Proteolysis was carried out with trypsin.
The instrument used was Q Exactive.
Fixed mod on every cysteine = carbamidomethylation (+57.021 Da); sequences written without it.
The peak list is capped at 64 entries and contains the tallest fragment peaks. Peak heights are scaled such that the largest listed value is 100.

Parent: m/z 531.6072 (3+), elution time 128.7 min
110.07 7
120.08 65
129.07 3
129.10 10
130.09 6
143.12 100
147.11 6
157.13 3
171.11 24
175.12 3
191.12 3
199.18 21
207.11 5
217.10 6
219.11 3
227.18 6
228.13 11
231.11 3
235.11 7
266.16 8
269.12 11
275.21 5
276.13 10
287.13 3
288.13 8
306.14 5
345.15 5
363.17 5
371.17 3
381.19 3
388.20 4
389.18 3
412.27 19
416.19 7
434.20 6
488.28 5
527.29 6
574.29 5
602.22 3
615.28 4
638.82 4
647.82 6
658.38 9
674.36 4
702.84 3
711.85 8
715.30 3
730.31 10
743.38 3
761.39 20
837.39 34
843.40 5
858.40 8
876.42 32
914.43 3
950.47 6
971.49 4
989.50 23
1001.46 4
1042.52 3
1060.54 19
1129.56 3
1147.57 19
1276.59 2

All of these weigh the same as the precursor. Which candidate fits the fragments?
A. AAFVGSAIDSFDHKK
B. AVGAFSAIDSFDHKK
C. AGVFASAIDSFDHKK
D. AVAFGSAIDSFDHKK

B, namely AVGAFSAIDSFDHKK.

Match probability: 99%
Peak labels: 110.07 immonium H, 120.08 immonium F, 129.07 int GA, 129.10 y1-H2O, 130.09 y1-NH3, 143.12 a2, 147.11 y1, 171.11 b2, 191.12 int AF-CO, 207.11 int FS-CO, 217.10 int FS-H2O, 219.11 int AF, 228.13 b3, 235.11 int FS, 266.16 int HK, 275.21 y2, 276.13 int GAF, 288.13 int AFS-H2O, 306.14 int AFS, 363.17 int GAFS, 412.27 y3, 527.29 y4, 574.29 y10++, 638.82 y11-H2O++, 647.82 y11++, 674.36 y5, 702.84 y13-H2O++, 711.85 y13++, 743.38 y6-H2O, 761.39 y6, 858.40 y7-H2O, 876.42 y7, 971.49 y8-H2O, 989.50 y8, 1042.52 y9-H2O, 1060.54 y9, 1129.56 y10-H2O, 1147.57 y10